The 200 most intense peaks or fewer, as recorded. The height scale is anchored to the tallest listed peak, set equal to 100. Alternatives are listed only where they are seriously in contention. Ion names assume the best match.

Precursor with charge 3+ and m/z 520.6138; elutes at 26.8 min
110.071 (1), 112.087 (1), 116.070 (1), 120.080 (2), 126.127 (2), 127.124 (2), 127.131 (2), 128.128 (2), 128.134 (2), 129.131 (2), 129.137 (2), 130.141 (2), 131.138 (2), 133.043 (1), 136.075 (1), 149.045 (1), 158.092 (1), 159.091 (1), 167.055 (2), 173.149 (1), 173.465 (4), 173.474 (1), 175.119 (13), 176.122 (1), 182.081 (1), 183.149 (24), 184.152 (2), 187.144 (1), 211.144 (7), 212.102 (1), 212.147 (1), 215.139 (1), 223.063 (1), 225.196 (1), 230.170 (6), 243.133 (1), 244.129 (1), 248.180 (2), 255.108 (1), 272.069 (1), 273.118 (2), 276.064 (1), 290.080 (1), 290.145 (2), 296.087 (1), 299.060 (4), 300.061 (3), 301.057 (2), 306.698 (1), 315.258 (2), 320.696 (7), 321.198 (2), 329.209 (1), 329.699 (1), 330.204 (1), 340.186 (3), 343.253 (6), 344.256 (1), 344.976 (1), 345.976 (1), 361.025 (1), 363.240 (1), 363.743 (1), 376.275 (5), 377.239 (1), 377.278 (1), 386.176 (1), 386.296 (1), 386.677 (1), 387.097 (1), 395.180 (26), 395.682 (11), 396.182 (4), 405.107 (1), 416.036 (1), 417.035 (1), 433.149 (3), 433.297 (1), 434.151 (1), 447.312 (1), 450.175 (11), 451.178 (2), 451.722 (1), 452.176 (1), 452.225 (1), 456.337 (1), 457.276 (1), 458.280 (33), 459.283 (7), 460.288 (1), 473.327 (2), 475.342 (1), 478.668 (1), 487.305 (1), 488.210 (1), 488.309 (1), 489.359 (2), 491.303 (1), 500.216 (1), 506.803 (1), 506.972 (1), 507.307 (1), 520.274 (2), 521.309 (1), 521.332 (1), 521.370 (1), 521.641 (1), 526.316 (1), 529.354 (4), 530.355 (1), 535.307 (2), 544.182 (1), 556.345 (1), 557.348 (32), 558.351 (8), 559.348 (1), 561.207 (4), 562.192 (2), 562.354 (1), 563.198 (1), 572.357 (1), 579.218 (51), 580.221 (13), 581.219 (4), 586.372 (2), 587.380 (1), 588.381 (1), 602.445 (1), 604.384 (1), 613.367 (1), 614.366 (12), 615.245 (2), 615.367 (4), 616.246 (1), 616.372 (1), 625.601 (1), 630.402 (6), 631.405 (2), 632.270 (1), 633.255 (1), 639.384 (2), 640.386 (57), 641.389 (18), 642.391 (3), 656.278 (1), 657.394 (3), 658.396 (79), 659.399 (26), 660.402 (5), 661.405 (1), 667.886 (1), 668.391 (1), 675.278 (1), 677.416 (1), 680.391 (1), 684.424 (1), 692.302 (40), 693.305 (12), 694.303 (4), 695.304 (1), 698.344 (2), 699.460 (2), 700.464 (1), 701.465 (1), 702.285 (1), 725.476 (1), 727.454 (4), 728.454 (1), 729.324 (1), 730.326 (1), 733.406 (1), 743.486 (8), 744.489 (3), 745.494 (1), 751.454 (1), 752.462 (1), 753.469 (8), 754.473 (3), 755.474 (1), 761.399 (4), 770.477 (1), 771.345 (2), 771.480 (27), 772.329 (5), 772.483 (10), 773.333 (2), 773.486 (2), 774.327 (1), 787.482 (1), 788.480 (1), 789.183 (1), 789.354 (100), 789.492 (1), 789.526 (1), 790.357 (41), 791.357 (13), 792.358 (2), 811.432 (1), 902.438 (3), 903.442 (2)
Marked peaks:
| m/z | ion |
|---|---|
| 789.354 | y6 |
| 658.396 | b4 |
| 640.386 | b4-H2O |
| 579.218 | y4 |
| 790.357 | y6 M+1 |
| 692.302 | y5 |
| 458.280 | b2 |
| 557.348 | b3 |
| 771.480 | b5 |
| 395.180 | y6²⁺ |
| 659.399 | b4 M+1 |
| 183.149 | internal LP-CO |
| 641.389 | b4-H2O M+1 |
| 175.119 | y1 |
| 580.221 | y4 M+1 |
| 791.357 | y6 M+2 |
| 693.305 | y5 M+1 |
| 450.175 | y3 |
| 395.682 | y6²⁺ M+1 |
| 772.483 | b5 M+1 |
| 558.351 | b3 M+1 |
| 743.486 | a5 |
| 753.469 | b5-H2O |
| 211.144 | internal LP |
| 459.283 | b2 M+1 |
| 630.402 | a4 |
| 230.170 | intact tag |
| 343.253 | b1 |
| 772.329 | y6-NH3 |
| 660.402 | b4 M+2 |
| 561.207 | y4-H2O |
| 694.303 | y5 M+2 |
| 529.354 | a3 |
| 581.219 | y4 M+2 |
| 396.182 | y6²⁺ M+2 |
| 754.473 | b5-H2O M+1 |
| 642.391 | b4-H2O M+2 |
| 744.489 | a5 M+1 |
| 433.149 | y3-NH3 |
| 902.438 | y7 |
| 340.186 | internal PIE |
| 184.152 | internal LP-CO M+1 |
| 315.258 | a1 |
| 771.345 | y6-H2O |
| 127.131 | reporter |
| 792.358 | y6 M+3 |
| 451.178 | y3 M+1 |
| 773.486 | b5 M+2 |
| 127.124 | reporter |
| 631.405 | a4 M+1 |
| 131.138 | reporter |
| 273.118 | y2-NH3 |
| 128.134 | reporter |
| 128.128 | reporter |
| 126.127 | reporter |
| 129.137 | reporter |
| 290.145 | y2 |
| 130.141 | reporter |
| 129.131 | reporter |
| 615.245 | internal PIEC[Carbamidomethyl]D |
| 903.442 | y7 M+1 |
| 562.192 | y4-NH3 |
| 773.333 | y6-NH3 M+1 |
| 158.092 | y1-NH3 |
| 272.069 | internal EC[Carbamidomethyl]-H2O |
| 176.122 | y1 M+1 |
| 344.256 | b1 M+1 |
| 530.355 | a3 M+1 |
| 387.097 | internal EC[Carbamidomethyl]D-H2O |
| 212.147 | internal LP M+1 |
| 290.080 | internal EC[Carbamidomethyl] |
| 755.474 | b5-H2O M+2 |
| 500.216 | internal PIEC[Carbamidomethyl] |
| 563.198 | y4-NH3 M+1 |
| 460.288 | b2 M+2 |
| 675.278 | y5-NH3 |
| 187.144 | internal TL-CO |
| 112.087 | imm(R-NH3) |
| 243.133 | internal IE |
| 695.304 | y5 M+3 |
| 451.722 | y7²⁺ |
| 276.064 | internal C[Carbamidomethyl]D |
| 386.176 | y6-H2O²⁺ |
| 405.107 | internal EC[Carbamidomethyl]D |
| 616.246 | internal PIEC[Carbamidomethyl]D M+1 |
| 434.151 | y3-NH3 M+1 |
| 386.677 | y6-H2O²⁺ M+1 |
| 133.043 | imm(C(cam)) |
| 452.225 | y7²⁺ M+1 |
| 215.139 | internal TL |
| 661.405 | b4 M+3 |
| 745.494 | a5 M+2 |
Best match: [TMT6plex]-IDVTLPIEC[Carbamidomethyl]DR
Estimated confidence: 0.99
Modified residues: a TMT 6/10/11-plex tag on the N-terminus and carbamidomethylation on C9 | Elemental formula: C64[13C]4H115N16[15N]O22S | Mass error: -2.1 ppm | Bond coverage: 10 of 10 | Organism: Chaetomium thermophilum | Observed mass: 1558.820 Da | Order not fixed by the main ion series: none

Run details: The sample is from Thermochaetoides thermophila. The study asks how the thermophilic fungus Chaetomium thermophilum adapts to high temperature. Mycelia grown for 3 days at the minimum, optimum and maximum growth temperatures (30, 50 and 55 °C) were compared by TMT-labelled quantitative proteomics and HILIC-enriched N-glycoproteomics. Experimental condition: strain: CGMCC 3.17990; material: mycelium; medium: CCM medium; time: 3 days growth; temperature: 30, 50 and 55 °C mixed in one TMT set; fraction: 12. The proteins were cleaved with trypsin. Acquired on Q Exactive Plus with HCD.